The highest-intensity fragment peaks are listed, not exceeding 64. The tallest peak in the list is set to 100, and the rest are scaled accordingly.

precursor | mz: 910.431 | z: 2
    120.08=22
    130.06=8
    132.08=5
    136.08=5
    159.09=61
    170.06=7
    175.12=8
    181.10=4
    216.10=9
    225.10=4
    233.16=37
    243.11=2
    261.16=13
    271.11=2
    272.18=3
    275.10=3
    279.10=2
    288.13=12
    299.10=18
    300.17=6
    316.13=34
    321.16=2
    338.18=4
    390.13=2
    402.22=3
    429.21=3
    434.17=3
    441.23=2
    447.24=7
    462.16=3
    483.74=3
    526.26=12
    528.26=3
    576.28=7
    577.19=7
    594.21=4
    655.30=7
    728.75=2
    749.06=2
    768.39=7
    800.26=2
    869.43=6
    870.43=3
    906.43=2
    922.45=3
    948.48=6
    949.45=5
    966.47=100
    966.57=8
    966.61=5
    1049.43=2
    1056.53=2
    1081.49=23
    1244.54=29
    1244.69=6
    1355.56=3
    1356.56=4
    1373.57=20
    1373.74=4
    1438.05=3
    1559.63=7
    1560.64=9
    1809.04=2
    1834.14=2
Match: FIWEYDPTLESTYR
Probability: 99%
Lower-ranked matches: none
Mods: none | Theoretical neutral mass: 1818.8465 Da | Matched intensity: 35% | Source protein: Ras-related and estrogen-regulated growth inhibitor (RERG, Q96A58) | Taxon: Homo sapiens | Order not fixed by the main ion series: F1-I2, Y5-D6, S11-T12
Peak labels: 120.08 -> F immonium; 136.08 -> Y immonium; 159.09 -> W immonium; 175.12 -> y1; 233.16 -> a2; 261.16 -> b2; 321.16 -> y2-NH3; 338.18 -> y2; 429.21 -> int. IWE; 441.23 -> int. PTLE; 447.24 -> b3; 483.74 -> y8++; 526.26 -> y4; 528.26 -> int. PTLES; 576.28 -> b4; 655.30 -> y5; 768.39 -> y6; 869.43 -> y7; 948.48 -> y8-H2O

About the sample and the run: The sample was prepared from Homo sapiens. The protein sample was treated with trypsin for digestion. The technique used to fragment the peptides was HCD.